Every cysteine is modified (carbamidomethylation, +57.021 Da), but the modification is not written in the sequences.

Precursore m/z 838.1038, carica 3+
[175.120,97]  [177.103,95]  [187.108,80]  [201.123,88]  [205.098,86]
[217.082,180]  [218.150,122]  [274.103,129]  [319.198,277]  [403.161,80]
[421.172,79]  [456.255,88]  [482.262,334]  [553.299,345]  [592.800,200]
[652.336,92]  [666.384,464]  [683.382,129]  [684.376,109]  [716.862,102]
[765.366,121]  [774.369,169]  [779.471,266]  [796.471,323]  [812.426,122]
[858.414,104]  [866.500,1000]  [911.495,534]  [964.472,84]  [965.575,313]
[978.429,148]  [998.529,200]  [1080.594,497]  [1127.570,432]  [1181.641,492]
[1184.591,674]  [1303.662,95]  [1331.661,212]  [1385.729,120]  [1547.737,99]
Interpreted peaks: 866.500 y8+ | 1184.591 b12+ | 911.495 b9+ | 1080.594 y10+ | 1181.641 y11+ | 666.384 y6+ | 1127.570 b11+ | 553.299 y5+ | 482.262 y4+ | 796.471 b8+ | 965.575 y9+ | 319.198 y3+ | 779.471 y7+ | 1331.661 b13+ | 998.529 b10+ | 592.800 b12++ | 217.082 int. SE | 774.369 b15++ | 683.382 b7+ | 274.103 int. SEG | 218.150 y2+ | 765.366 b15-H2O++ | 1385.729 y13+ | 858.414 b17-H2O++ | 716.862 b14++ | 1547.737 b15+ | 177.103 int. GF-CO | 1303.662 a13+ | 201.123 y2-NH3+ | 456.255 b9++ | 205.098 int. GF | 187.108 int. VS | 421.172 int. SEGF
Sequences that fit: {"VGAIRDALDSEGFTDVSILAYTAK": "99%"}
Modifications: none
Mass error: +1.5 ppm
Matched intensity: 92%
Cleavages seen: 16 of 23
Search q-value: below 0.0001
Protein match: Delta-aminolevulinic acid dehydratase (ALAD, D8LEC7)
Residues: 256-279
Organism: Ectocarpus siliculosus
Measured neutral mass: 2511.290 Da
Residues the ladder does not order: V1-A7, A23-K24

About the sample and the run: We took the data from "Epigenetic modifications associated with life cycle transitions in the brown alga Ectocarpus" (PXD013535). Source species: Ectocarpus siliculosus. Experimental condition: strain: Ec32; material: histones from isolated nuclei; extract: acid-extracted histones, SDS-PAGE gel band, protease digest. The digest was prepared with trypsin. Fragmentation by HCD; spectra measured on Q Exactive HF-X.